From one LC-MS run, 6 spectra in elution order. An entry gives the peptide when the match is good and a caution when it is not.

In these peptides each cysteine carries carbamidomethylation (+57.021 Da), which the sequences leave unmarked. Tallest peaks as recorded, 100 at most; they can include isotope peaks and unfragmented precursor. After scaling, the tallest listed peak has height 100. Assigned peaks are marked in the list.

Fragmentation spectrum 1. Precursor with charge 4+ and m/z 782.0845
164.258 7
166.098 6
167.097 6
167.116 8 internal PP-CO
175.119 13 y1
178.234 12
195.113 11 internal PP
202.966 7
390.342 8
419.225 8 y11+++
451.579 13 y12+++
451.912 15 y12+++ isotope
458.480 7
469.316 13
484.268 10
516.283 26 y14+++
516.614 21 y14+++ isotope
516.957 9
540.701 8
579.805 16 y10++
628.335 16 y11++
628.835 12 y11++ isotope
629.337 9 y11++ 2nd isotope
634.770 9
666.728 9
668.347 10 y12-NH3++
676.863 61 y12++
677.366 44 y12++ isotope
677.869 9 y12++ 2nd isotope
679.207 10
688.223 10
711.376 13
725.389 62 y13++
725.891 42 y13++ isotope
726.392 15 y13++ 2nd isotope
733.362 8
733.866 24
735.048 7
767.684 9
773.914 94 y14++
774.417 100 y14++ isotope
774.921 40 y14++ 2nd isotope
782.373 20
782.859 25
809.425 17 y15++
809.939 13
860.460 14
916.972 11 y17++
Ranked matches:
  QRS(+79.97)HS(+79.97)GTS(+79.97)PDNTAPPPPPPRPQPSHSR (prob. 30%)
  QRS(+79.97)HSGT(+79.97)S(+79.97)PDNTAPPPPPPRPQPSHSR (prob. 20%)
  QRSHS(+79.97)GT(+79.97)S(+79.97)PDNTAPPPPPPRPQPSHSR (prob. 15%)
  QRS(+79.97)HSGTS(+79.97)PDNT(+79.97)APPPPPPRPQPSHSR (prob. 5%)
  another sequence or form (prob. 30%)

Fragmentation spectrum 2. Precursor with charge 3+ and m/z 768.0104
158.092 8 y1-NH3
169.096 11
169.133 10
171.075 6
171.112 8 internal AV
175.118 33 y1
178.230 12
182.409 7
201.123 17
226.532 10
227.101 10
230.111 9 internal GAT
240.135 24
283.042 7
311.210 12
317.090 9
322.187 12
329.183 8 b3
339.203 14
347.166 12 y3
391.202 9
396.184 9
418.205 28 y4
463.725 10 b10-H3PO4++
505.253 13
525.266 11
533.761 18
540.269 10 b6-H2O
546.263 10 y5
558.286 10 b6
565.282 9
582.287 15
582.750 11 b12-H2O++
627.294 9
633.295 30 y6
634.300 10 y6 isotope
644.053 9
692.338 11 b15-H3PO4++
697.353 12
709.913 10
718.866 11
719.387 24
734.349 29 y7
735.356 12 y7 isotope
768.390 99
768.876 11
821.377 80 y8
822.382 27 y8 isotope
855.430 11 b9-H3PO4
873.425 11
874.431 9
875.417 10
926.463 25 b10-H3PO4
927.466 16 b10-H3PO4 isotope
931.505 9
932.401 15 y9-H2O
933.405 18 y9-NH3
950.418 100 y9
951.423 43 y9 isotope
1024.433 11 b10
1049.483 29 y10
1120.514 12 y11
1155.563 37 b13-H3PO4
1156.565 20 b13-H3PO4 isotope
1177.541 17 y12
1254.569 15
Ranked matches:
  KAEGATLS(+79.97)N(+0.98)ATGAVESTSQAGDR (prob. 90%)
Modified residues: phosphorylation on S8 and deamidation on N9
Protein match: Protein kinase C and casein kinase substrate in neurons protein 1 (Pacsin1, Q61644)

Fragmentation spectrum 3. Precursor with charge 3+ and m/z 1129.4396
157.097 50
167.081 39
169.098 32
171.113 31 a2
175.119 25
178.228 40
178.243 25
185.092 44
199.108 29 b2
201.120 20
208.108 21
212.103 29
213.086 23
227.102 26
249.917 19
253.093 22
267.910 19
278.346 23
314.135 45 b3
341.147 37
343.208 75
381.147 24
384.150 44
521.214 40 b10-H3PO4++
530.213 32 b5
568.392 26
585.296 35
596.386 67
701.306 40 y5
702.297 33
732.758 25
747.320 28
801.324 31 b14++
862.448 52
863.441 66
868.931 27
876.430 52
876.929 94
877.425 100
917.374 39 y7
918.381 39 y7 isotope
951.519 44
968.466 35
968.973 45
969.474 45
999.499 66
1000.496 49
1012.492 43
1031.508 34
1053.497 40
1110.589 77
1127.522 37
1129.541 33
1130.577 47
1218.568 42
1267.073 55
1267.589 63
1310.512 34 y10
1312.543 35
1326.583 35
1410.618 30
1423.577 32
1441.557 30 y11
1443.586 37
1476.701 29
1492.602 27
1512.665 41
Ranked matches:
  TPDTDFTGHS(+79.97)LFDSDVEMDDYTDHEQCK picked at isotope +1 (prob. 45%)
  TPDTDFT(+79.97)GHSLFDSDVEMDDYTDHEQCK picked at isotope +1 (prob. 25%)
  TPDTDFTGHSLFDS(+79.97)DVEMDDYTDHEQCK picked at isotope +1 (prob. 20%)
  another sequence or form (prob. 10%)
Protein match: Failed axon connections homolog (Faxc, Q3UMF9)

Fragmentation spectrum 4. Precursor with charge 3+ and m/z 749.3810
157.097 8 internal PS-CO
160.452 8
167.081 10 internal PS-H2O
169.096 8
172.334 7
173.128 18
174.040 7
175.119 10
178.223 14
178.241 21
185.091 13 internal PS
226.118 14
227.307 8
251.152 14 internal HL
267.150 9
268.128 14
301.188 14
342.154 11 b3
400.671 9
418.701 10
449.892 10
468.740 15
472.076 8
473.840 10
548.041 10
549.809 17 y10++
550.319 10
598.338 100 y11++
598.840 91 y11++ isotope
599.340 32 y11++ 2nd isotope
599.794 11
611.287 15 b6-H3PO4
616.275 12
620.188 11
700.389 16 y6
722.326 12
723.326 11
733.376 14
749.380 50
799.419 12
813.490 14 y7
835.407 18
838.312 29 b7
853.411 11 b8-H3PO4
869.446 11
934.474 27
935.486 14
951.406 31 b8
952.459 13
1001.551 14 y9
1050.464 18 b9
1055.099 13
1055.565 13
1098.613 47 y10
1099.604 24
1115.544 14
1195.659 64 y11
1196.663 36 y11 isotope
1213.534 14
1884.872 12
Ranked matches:
  GHFS(+79.97)SLELVPPSTLTTTHLK picked at isotope +1 (prob. 50%)
  GHFSS(+79.97)LELVPPSTLTTTHLK picked at isotope +1 (prob. 40%)
Protein match: Microtubule-actin cross-linking factor 1, isoforms 1/2/3/4 (Macf1, Q9QXZ0)

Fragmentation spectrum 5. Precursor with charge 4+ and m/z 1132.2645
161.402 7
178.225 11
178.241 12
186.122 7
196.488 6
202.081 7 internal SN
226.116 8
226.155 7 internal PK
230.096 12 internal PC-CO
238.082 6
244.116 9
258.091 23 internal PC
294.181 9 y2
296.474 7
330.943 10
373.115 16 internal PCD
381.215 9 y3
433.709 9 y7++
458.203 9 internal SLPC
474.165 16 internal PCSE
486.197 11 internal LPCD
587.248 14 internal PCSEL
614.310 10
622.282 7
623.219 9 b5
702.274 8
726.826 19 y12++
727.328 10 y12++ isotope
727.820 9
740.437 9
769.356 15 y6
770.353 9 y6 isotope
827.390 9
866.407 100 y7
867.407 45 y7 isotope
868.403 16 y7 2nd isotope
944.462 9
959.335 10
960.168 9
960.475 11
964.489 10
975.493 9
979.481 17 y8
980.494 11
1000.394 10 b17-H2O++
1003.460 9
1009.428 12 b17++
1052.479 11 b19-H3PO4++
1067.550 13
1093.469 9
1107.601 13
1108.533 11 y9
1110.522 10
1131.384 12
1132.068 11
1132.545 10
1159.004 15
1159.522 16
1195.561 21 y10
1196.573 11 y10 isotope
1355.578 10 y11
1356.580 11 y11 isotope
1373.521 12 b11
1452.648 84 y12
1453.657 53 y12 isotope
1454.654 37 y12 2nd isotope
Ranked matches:
  DDS(+79.97)PKEYTDLEVSNKSEIANVQSGANSLPCSELPCDLSFK picked at isotope +2 (prob. 45%)
  DDSPKEYT(+79.97)DLEVSNKSEIANVQSGANSLPCSELPCDLSFK picked at isotope +2 (prob. 10%)
  DDS(+79.97)PKEYTDLEVSNKSEIAN(+0.98)VQSGANSLPCSELPCDLSFK picked at isotope +1 (prob. 10%)
  DDS(+79.97)PKEYTDLEVSN(+0.98)KSEIANVQSGANSLPCSELPCDLSFK picked at isotope +1 (prob. 5%)
  another sequence or form (prob. 30%)

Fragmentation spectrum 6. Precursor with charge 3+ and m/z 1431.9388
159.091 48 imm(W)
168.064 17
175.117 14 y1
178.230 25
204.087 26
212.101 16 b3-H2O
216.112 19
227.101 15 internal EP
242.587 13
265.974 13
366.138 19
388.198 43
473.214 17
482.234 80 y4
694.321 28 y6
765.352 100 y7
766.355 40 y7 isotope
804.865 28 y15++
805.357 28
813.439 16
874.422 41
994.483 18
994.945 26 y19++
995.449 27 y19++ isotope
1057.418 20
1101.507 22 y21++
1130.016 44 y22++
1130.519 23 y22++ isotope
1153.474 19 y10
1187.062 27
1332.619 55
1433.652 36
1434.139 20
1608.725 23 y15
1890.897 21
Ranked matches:
  ATGWWS(+79.97)SDDNLDSDSGFLGGRPPGEPGGPFCLDAPDGSYR picked at isotope +1 (prob. 15%)
  ATGWWSSDDNLDS(+79.97)DSGFLGGRPPGEPGGPFCLDAPDGSYR picked at isotope +1 (prob. 15%)
  ATGWWSS(+79.97)DDNLDSDSGFLGGRPPGEPGGPFCLDAPDGSYR picked at isotope +1 (prob. 10%)
  ATGWWSSDDNLDSDS(+79.97)GFLGGRPPGEPGGPFCLDAPDGSYR picked at isotope +1 (prob. 10%)
  another sequence or form (prob. 50%)

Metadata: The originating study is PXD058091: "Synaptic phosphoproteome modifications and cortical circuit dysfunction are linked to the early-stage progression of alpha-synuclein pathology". Sampled organism(s): Mus musculus. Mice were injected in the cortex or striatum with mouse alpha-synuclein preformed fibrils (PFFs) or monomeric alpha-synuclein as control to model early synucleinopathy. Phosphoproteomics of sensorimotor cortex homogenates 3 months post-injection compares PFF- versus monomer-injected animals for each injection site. The sample: strain: C57; material: sensorimotor cortex homogenate; treatment: alpha-synuclein preformed fibrils; time: 3 months post-injection; extract: phosphopeptide enrichment (PolyMAC). The proteins underwent trypsin digestion. Acquisition details: instrument Orbitrap Fusion Lumos, fragmentation HCD.